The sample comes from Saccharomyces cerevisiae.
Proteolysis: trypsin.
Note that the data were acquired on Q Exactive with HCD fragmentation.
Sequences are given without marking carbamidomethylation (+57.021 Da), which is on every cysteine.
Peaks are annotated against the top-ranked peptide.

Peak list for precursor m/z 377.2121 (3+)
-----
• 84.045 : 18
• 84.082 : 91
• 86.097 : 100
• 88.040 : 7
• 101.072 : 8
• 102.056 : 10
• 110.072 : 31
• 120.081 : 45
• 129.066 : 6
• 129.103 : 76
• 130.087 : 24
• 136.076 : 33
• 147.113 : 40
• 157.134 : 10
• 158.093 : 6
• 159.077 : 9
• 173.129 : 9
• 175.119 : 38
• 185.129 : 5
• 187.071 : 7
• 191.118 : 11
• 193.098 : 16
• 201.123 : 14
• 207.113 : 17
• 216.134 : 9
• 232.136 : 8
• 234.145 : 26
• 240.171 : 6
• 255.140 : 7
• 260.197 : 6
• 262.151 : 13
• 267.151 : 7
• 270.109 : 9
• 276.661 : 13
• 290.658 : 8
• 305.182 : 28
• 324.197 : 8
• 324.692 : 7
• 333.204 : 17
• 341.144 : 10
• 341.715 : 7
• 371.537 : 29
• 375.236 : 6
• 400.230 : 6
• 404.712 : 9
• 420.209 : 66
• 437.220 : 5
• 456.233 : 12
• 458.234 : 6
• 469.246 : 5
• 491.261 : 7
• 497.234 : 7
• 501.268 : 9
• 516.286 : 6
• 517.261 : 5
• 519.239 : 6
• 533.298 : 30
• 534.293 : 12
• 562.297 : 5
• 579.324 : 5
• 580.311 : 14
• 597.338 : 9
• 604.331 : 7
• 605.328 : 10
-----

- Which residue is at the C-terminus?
  K, that is, lysine.

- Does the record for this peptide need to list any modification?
  No reportable modification.

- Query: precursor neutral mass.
  With 1.00728 as the proton mass, (m/z − 1.00728) × 3 = 1128.614 Da.

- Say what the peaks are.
  imm L/I: 86.097
imm K-NH3: 84.082
b2++: 129.103
y4: 420.209
y1: 147.113
y5: 533.298
precursor-NH3+++: 371.537
y3: 305.182
y2: 234.145
y1-NH3: 130.087
b6-NH3: 580.311
int PGDA: 341.144
int AL-CO: 157.134
y10++: 501.268
int PGD: 270.109
b8-NH3++: 404.712
int AS: 159.077
b6: 597.338
y2-H2O: 216.134
b6-NH3++: 290.658
imm D: 88.040
int DA: 187.071
b5-NH3++: 255.140
y6: 604.331
y5++: 267.151
b2-NH3: 240.171
y9++: 437.220
b6-H2O: 579.324
int AL: 185.129

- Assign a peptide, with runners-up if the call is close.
  KKPGDALDASK (confidence 0.99)

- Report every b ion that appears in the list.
  b2 and b6.

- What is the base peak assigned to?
  mz=86.097; ion=imm L/I; description=the immonium ion of leucine or isoleucine

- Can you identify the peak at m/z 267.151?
  The ion at m/z 267.151 is y5++, corresponding to the last 5 residues (LDASK), charge 2+.

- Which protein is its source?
  20S-pre-rRNA D-site endonuclease NOB1 (NOB1, Q08444), residues 115 to 125.